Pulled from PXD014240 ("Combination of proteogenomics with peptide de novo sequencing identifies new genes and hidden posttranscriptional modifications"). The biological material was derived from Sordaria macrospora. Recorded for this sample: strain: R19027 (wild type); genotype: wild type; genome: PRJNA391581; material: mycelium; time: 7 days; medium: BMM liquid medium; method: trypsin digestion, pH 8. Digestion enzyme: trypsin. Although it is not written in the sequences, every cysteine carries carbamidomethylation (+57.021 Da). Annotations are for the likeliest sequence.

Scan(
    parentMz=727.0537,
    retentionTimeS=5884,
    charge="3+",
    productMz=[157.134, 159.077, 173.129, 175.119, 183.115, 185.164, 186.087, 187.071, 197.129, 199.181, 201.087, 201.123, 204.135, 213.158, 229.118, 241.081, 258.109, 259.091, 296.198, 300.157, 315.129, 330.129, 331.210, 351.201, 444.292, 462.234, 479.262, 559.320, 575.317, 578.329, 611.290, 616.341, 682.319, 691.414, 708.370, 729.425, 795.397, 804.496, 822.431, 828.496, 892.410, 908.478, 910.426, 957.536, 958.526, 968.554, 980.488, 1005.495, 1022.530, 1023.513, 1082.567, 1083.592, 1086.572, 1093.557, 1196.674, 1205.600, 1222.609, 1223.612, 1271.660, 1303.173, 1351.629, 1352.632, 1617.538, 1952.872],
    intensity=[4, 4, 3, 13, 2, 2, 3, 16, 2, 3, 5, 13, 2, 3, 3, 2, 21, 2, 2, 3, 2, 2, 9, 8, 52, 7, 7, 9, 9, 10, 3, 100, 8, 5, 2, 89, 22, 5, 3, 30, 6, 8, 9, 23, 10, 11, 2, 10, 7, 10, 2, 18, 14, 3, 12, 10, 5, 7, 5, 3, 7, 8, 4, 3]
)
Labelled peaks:
y1 +R: 175.119
y3 +GV: 331.210
y4 +L: 444.292
y5 +D: 559.320
y6 +G: 616.341
y7 +L: 729.425
y8 +V: 828.496
y9 +E: 957.536
y10 +E: 1086.572
y13 +GGA: 1271.660
b5: 611.290
b6 +A: 682.319
b7 +I: 795.397
b8 +L: 908.478
b10 +GG: 1022.530
b11 +A: 1093.557
b12 +E: 1222.609
y6-NH3^2: 300.157
b10-NH3: 1005.495
internal DA-CO: 159.077
internal VL-CO: 185.164
internal GGA: 186.087
internal DA: 187.071
internal AE: 201.087
internal EV-CO: 201.123
internal VL: 213.158
internal EV: 229.118
internal EE-H2O: 241.081
internal GAE: 258.109
internal EE: 259.091
internal GGAE: 315.129
internal AEE: 330.129
internal KFDA: 462.234
b12 isotope: 1223.612
Best match: GYKFDAILGGAEEVLGDLGVR
P(correct): 0.99
PTMs: none
Elemental formula: C98H155N25O31
Protein match: Cytochrome b5 heme-binding domain-containing protein (SMACR_05553, A0A8S9A050)
Species: Sordaria macrospora